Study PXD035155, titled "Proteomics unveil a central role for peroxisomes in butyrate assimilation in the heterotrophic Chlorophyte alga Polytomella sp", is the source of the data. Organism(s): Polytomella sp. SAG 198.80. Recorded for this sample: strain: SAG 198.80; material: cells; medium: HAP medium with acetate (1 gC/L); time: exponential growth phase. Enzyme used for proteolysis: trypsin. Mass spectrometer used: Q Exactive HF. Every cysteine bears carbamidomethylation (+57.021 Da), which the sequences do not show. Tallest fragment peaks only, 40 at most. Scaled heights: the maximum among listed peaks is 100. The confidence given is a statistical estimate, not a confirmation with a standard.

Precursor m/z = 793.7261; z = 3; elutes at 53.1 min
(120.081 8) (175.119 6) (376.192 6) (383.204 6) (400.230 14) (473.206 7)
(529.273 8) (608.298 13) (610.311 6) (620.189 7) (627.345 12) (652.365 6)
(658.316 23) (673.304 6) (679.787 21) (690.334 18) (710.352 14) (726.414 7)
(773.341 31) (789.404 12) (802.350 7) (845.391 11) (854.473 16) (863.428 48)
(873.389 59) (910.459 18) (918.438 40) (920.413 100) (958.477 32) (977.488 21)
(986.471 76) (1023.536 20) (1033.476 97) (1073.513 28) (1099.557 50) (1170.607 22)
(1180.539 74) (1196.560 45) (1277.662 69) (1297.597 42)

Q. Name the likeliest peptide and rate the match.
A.
  VGGSNVLVQPMTYIFDEEPQR [0.99]

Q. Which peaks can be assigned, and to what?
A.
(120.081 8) [imm(F)] (175.119 6) [y1] (376.192 6) [n/a] (383.204 6) [y3-NH3] (400.230 14) [y3] (473.206 7) [n/a]
(529.273 8) [y4] (608.298 13) [n/a] (610.311 6) [n/a] (620.189 7) [n/a] (627.345 12) [b7] (652.365 6) [n/a]
(658.316 23) [y5] (673.304 6) [n/a] (679.787 21) [n/a] (690.334 18) [n/a] (710.352 14) [n/a] (726.414 7) [b8]
(773.341 31) [y6] (789.404 12) [n/a] (802.350 7) [n/a] (845.391 11) [n/a] (854.473 16) [b9] (863.428 48) [n/a]
(873.389 59) [n/a] (910.459 18) [n/a] (918.438 40) [n/a] (920.413 100) [y7] (958.477 32) [n/a] (977.488 21) [n/a]
(986.471 76) [n/a] (1023.536 20) [n/a] (1033.476 97) [n/a] (1073.513 28) [n/a] (1099.557 50) [n/a] (1170.607 22) [n/a]
(1180.539 74) [n/a] (1196.560 45) [y9] (1277.662 69) [n/a] (1297.597 42) [y10]

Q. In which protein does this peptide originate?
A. ATP phosphoribosyltransferase (PPAR00522_LOCUS22255, A0A7S0VXH2, Polytomella parva), residues 370 to 390.

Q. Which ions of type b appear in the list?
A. b7, b8 and b9.

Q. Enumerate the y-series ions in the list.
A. y1, y3, y4, y5, y6, y7, y9 and y10.